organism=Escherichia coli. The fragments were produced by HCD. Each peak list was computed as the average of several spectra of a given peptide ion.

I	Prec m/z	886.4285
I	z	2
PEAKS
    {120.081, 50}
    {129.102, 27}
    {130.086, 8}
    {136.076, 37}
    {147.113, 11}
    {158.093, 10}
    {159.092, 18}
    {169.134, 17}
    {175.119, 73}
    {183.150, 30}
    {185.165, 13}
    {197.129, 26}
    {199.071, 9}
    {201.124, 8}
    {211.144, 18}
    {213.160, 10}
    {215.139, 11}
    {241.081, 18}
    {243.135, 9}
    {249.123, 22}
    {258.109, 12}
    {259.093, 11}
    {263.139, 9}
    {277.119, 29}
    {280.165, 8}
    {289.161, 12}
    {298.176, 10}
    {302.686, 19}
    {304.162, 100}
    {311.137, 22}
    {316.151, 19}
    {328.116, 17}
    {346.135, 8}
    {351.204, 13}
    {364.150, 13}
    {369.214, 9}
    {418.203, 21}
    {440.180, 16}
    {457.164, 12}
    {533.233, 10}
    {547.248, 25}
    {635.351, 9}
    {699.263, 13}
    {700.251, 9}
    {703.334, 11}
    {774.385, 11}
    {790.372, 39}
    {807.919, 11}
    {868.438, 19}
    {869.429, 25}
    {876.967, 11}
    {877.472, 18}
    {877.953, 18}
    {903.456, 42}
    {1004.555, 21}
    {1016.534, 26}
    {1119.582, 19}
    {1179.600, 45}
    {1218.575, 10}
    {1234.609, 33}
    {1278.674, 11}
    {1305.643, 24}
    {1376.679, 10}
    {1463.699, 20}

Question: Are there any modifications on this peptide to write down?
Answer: Yes, namely carbamylation on K10.

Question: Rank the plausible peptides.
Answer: FESEVYILSK[+43.0058]DEGGR - secure

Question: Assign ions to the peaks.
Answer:
m/z 120.081: Imm-F
m/z 136.076: Imm-Y
m/z 158.093: y1-NH3
m/z 175.119: y1
m/z 249.123: a2
m/z 277.119: b2
m/z 289.161: y3
m/z 316.151: internal SEV
m/z 346.135: b3-H2O
m/z 364.150: b3
m/z 418.203: y4
m/z 533.233: y5
m/z 790.372: b14-H2O 2+

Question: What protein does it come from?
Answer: Elongation factor Tu 2 (tufB, P0CE48), residues 305 to 319; number of other genes with the same peptide: 1.

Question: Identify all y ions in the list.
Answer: y1, y3, y4 and y5.

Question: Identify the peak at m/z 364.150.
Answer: The peak at m/z 364.150 is assigned to b3, which represents the first 3 residues (FES), charge 1+.